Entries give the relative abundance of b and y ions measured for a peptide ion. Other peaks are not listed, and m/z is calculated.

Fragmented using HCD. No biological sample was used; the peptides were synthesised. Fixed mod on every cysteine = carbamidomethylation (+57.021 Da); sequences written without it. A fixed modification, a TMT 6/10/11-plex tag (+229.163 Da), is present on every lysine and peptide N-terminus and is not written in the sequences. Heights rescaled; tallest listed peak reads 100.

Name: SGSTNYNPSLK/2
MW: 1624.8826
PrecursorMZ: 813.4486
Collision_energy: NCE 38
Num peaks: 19
317.202 17 b1
374.224 9 b2
376.276 65 y1
461.256 15 b3
489.360 22 y2
562.303 14 b4
576.392 9 y3
673.445 100 y4
676.346 42 b5
787.488 26 y5
839.410 32 b6
950.551 10 y6
953.453 63 b7
1064.594 6 y7
1137.537 10 b9
1165.641 3 y8
1250.621 6 b10
1252.673 3 y9
1309.695 4 y10

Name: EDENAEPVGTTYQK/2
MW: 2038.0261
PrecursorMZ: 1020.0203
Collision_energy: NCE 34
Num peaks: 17
359.213 14 b1
376.276 40 y1
474.240 40 b2
504.334 25 y2
603.282 24 b3
667.398 19 y3
717.325 27 b4
768.445 17 y4
788.362 32 b5
869.493 8 y5
917.405 100 b6
926.514 35 y6
1014.458 9 b7
1113.526 15 b8
1122.636 86 y8
1251.678 9 y9
1322.715 8 y10

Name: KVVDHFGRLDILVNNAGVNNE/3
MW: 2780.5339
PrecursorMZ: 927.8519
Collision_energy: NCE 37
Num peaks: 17
148.060 12 y1
262.103 17 y2
376.146 10 y3
393.286 11 b3²⁺
450.800 73 b4²⁺
519.329 17 b5²⁺
587.428 23 b1
699.424 19 b8²⁺
813.480 100 b10²⁺
870.022 36 b11²⁺
900.592 65 b4
926.564 49 b12²⁺
976.098 42 b13²⁺
1033.120 42 b14²⁺
1090.141 45 b15²⁺
1125.660 16 b16²⁺
1154.171 57 b17²⁺

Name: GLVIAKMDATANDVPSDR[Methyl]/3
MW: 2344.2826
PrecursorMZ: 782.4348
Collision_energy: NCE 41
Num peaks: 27
189.135 100 y1
287.192 30 b1
304.162 3 y2
391.194 2 y3
400.276 56 b2
488.246 33 y4
499.344 60 b3
520.865 18 b6²⁺
586.385 3 b7²⁺
587.315 90 y5
612.428 29 b4
643.899 52 b8²⁺
679.418 10 b9²⁺
683.465 17 b5
702.342 5 y6
729.941 10 b10²⁺
816.385 4 y7
822.481 4 b12²⁺
867.438 4 y14²⁺
879.995 36 b13²⁺
887.422 6 y8
923.980 3 y15²⁺
929.529 3 b14²⁺
988.469 4 y9
1059.506 21 y10
1174.533 7 y11
1305.574 6 y12